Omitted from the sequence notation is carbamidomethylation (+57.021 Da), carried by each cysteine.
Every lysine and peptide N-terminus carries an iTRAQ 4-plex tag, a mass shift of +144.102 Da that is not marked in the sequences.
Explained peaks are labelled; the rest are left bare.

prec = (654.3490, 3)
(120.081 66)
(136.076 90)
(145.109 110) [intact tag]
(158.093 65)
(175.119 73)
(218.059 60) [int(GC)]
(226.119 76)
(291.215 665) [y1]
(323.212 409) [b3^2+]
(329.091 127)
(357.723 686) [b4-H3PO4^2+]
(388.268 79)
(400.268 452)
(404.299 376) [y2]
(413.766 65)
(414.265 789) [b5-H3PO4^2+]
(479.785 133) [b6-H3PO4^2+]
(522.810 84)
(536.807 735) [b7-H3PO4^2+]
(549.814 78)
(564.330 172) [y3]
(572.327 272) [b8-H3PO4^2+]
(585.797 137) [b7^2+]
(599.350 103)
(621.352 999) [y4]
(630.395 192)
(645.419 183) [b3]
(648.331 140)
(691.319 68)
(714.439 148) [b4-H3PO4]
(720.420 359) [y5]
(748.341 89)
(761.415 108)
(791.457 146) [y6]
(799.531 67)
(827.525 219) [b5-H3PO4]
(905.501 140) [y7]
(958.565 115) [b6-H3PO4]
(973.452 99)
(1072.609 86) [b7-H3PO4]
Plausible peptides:
1. KIDS(+79.97)LMNAVGCLK, probability 99%
Mods: phosphorylation on S4 | Molecular formula: C73[13C]9H146N20[15N]3O25PS2 | Error: -0.0 ppm | Bonds covered: 8 of 12 | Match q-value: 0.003 | Measured neutral mass: 1960.025 Da | Order not fixed by the main ion series: K1-D3, S4-M6

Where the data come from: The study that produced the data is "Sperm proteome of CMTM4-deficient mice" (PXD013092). This one is from Mus musculus. Conditions of this sample: material: sperm; itraq mix: Cmtm4 knockout and wild type. The protein sample was treated with trypsin for digestion. Note that the instrument was Q Exactive.